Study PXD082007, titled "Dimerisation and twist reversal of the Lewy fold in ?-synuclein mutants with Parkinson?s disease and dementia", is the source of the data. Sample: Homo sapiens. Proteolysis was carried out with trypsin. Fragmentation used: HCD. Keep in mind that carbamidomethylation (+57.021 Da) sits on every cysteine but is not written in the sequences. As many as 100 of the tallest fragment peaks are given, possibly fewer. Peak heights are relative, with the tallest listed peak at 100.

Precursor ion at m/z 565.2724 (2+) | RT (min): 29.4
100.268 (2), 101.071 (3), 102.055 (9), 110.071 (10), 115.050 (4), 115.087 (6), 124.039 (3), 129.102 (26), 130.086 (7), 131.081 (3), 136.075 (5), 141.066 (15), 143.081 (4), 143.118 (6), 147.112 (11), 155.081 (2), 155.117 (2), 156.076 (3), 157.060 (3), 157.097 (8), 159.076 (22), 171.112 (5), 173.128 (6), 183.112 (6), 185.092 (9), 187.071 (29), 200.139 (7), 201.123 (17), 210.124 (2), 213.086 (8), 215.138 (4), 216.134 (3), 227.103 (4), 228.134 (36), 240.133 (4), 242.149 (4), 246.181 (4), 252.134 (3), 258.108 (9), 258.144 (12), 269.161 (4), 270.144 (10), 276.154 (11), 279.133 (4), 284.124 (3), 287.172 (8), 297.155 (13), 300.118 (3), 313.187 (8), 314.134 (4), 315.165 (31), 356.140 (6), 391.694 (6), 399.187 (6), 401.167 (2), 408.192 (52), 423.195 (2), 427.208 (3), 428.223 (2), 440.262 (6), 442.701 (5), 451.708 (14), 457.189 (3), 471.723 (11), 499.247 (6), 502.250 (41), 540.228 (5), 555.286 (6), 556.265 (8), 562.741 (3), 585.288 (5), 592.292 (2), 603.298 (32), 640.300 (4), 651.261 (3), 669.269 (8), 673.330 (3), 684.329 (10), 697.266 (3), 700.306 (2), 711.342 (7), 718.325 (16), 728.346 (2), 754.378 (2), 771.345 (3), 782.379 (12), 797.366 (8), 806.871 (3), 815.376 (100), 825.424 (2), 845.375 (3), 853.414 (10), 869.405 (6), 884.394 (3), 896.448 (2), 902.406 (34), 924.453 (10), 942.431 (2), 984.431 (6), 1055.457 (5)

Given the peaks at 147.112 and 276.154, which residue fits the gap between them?
The spacing comes out at 129.042. That corresponds to glutamate (E), residue mass 129.043.

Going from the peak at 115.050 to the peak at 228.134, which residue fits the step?
Observed 113.084, residue mass 113.084, matched to leucine or isoleucine (L/I).

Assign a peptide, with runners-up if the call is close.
{"GGLSPDTPEEK": "99%"}

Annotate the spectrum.
102.055: imm E; 115.050: b2+; 129.102: y1-H2O+; 130.086: y1-NH3+; 143.118: internal-GL-CO; 147.112: y1+; 157.097: internal-SP-CO; 171.112: internal-GL; 173.128: internal-LS-CO; 183.112: internal-LS-H2O; 185.092: internal-SP; 200.139: a3+; 201.123: internal-LS; 210.124: b3-H2O+; 213.086: internal-PD; 227.103: internal-PE; 228.134: b3+; 258.144: y2-H2O+; 276.154: y2+; 287.172: a4+; 297.155: b4-H2O+; 300.118: internal-SPD; 314.134: internal-PDT; 315.165: b4+; 399.187: y7-H2O++; 401.167: internal-SPDT; 408.192: y7++; 442.701: y8-H2O++; 451.708: y8++; 457.189: internal-TPEE; 499.247: y9-H2O++; 502.250: y4+; 540.228: internal-PDTPE; 556.265: precursor-H2O++; 585.288: y5-H2O+; 603.298: y5+; 669.269: internal-PDTPEE; 718.325: y6+; 797.366: y7-H2O+; 815.376: y7+; 884.394: y8-H2O+; 902.406: y8+

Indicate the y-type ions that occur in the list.
y1, y2, y4, y5, y6, y7 and y8.

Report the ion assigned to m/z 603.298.
The m/z 603.298 peak is y5+, meaning the last 5 residues (TPEEK), charge 1+.

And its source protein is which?
Heterogeneous nuclear ribonucleoprotein D0 (HNRNPD, Q14103), residues 187 to 197.

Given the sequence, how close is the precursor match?
Compared with the calculated m/z (565.2722), the error amounts to +0.3 ppm.